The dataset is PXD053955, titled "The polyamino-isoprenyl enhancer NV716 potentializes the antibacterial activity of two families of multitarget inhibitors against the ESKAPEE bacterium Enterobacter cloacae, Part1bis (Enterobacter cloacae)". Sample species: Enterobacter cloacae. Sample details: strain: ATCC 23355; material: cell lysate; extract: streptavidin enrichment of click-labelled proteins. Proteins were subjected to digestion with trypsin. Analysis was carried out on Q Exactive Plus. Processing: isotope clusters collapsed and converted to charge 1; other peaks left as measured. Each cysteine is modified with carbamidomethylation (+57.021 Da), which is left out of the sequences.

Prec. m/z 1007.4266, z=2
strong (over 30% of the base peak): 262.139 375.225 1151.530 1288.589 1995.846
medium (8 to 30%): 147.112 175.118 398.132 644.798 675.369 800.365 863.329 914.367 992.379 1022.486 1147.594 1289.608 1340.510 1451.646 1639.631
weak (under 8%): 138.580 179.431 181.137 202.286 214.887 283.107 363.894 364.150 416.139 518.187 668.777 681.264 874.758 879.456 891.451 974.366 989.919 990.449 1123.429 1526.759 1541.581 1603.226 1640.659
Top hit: EGNDFYHEMTDSNVLDK, probability 0.99
PTMs: none
Molecular formula: C85H124N22O33S
Explained intensity: 53%
Bond coverage: 10 of 16
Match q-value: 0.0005
Protein's organism: Enterobacter cloacae
Measured neutral mass: 2012.839 Da
Order not fixed by the main ion series: E1-D4, T10-D11, S12-V14
Annotated peaks: 262.139 (y(2)), 375.225 (y(3)), 1151.530 (y(10)), 1288.589 (y(11)), 675.369 (y(6)), 147.112 (y(1)), 1022.486 (y(9)), 398.132 (b(4)-H2O), 863.329 (b(7)), 1451.646 (y(12)), 992.379 (b(8)), 1639.631 (b(14)), 644.798 (y(11)++), 891.451 (y(8)), 1123.429 (b(9)), 416.139 (b(4)), 974.366 (b(8)-H2O), 283.107 (b(3)-H2O)